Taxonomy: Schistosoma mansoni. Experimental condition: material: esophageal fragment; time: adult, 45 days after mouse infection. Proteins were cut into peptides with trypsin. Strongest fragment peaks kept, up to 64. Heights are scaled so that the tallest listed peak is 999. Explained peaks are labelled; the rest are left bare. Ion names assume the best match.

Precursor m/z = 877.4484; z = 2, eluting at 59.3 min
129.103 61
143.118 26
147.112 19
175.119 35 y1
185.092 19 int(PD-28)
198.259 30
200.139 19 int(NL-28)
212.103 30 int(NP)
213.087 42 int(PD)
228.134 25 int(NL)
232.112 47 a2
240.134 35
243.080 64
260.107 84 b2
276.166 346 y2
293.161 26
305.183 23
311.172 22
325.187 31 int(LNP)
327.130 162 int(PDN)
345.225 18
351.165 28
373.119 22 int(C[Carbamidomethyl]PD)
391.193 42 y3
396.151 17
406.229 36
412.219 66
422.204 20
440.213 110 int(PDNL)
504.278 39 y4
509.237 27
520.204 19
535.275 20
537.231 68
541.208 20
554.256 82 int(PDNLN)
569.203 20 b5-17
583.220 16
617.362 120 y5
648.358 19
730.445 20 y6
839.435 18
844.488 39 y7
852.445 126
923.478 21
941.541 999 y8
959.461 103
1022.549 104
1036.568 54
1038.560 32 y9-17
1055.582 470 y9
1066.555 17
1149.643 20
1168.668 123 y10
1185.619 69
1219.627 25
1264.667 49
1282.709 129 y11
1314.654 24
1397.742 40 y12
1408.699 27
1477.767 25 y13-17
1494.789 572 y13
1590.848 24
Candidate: VC[Carbamidomethyl]PDNLNPNILLDTR
Confidence: almost certain, 99%
Formula: C74H124N22O25S | Intensity explained: 73% | Bonds covered: 13 of 14 | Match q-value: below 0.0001 | Organism: Schistosoma mansoni | Order not fixed by the main ion series: V1-C2